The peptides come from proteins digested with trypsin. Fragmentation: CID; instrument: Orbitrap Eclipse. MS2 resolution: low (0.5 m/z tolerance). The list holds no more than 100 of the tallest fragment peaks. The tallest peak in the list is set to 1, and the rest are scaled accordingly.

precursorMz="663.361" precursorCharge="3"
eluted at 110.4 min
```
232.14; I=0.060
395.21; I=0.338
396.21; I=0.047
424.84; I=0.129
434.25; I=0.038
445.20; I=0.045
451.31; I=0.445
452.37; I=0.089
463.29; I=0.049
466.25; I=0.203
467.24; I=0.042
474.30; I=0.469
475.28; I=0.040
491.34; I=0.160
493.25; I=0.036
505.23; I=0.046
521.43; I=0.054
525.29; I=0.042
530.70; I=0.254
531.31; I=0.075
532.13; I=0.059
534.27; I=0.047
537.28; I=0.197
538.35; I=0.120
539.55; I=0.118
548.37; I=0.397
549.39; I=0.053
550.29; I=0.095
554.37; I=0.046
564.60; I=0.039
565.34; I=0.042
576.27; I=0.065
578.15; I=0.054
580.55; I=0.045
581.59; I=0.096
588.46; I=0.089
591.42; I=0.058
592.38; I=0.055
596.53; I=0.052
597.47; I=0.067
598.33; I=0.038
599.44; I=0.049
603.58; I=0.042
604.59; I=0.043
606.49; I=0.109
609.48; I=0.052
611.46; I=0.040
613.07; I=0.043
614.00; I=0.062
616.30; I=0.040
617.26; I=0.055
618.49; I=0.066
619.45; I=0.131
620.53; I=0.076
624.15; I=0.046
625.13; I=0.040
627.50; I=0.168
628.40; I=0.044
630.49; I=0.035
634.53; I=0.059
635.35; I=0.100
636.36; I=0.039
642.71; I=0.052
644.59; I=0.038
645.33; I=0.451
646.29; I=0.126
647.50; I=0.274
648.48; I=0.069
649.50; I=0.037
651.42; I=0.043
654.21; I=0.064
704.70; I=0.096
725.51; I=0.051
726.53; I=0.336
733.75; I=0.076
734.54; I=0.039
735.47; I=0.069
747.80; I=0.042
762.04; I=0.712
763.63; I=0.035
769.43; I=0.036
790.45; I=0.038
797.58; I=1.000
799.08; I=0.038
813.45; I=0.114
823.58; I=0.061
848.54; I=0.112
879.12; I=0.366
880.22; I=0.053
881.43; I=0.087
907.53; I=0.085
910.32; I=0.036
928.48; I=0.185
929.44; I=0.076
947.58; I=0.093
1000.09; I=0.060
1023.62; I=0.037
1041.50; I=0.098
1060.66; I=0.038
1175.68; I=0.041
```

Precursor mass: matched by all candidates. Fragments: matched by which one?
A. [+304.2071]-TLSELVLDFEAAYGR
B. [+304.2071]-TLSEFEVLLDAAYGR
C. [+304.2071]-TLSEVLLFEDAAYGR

A = [+304.2071]-TLSELVLDFEAAYGR. The b and y ion matches total 15 for A, 7 for B and 13 for C.

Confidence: confident, 99%
Fragment annotation:
- y_2, 232.14
- y_3, 395.21
- y_3 iso1, 396.21
- b_5 2+, 424.84
- y_4, 466.25
- y_4 iso1, 467.24
- b_6 2+, 474.30
- a_2, 491.34
- y_9 2+, 521.43
- b_7 2+, 530.70
- y_5, 537.28
- b_8 2+ or b_3-H2O, 588.46
- b_3, 606.49
- y_11 2+, 627.50
- b_10 2+, 726.53
- b_11 2+, 762.04
- b_12 2+, 797.58
- y_7, 813.45
- b_5, 848.54
- b_13 2+, 879.12
- b_14 2+, 907.53
- y_8, 928.48
- y_8 iso1, 929.44
- b_6, 947.58
- y_9, 1041.50
- b_7, 1060.66
- b_8, 1175.68